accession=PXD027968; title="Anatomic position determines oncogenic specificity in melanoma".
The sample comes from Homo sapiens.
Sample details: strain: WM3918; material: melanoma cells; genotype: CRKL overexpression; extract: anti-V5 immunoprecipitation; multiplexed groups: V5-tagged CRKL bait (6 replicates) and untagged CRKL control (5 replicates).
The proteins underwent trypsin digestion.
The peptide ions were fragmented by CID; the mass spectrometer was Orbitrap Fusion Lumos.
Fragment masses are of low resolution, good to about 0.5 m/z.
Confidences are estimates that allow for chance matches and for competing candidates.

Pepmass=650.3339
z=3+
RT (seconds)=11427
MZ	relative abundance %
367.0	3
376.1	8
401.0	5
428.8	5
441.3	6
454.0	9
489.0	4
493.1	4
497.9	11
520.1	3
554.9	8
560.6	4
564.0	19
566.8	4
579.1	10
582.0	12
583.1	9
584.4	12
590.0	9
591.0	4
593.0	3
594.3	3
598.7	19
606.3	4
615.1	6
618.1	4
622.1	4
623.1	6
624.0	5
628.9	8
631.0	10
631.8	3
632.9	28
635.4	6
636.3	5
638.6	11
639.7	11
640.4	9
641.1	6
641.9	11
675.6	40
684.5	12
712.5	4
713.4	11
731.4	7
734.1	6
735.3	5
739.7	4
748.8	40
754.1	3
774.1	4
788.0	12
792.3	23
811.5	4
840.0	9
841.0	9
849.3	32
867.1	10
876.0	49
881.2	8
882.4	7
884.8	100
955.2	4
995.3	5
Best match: (tmt)-YVELFLNSTAGASGGAY - 0.90
Molecular formula: C86[13C]4H134N19[15N]O28 | Theoretical neutral mass: 1947.9781 Da | Cleavages seen: 6 of 16 | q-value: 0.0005 | Measured neutral mass: 1947.980 Da | Peptide ends: one end was not made by the enzyme | Stretches of unproven order: Y1-S8, T9-A10, G11-A12
Fragment matches: 454.0 is y5; 582.0 is y7 +GA; 598.7 is b8++; 684.5 is b10++ +TA; 748.8 is b12++ +GA; 792.3 is b13++ +S; 849.3 is b15++ +GG; 884.8 is b16++ +A; 675.6 is b10-H2O++; 840.0 is b15-H2O++